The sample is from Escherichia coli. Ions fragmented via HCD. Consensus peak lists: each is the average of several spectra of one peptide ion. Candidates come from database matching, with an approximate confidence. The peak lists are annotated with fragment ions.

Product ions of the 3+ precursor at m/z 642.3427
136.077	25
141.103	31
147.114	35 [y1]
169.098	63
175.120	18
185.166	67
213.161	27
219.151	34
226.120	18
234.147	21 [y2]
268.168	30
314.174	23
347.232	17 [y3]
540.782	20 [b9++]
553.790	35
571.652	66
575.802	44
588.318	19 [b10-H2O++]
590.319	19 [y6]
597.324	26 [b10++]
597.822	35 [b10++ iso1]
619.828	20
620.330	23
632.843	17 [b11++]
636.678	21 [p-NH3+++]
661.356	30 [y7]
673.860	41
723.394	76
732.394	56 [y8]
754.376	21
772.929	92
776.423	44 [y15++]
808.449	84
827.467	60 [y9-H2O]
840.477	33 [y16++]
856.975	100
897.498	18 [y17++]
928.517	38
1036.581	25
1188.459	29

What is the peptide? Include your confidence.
{"MNKSQLIDKIAAGADISK and a sodium ion in place of a proton (+21.982 Da), position not fixed by the fragments": 0.99}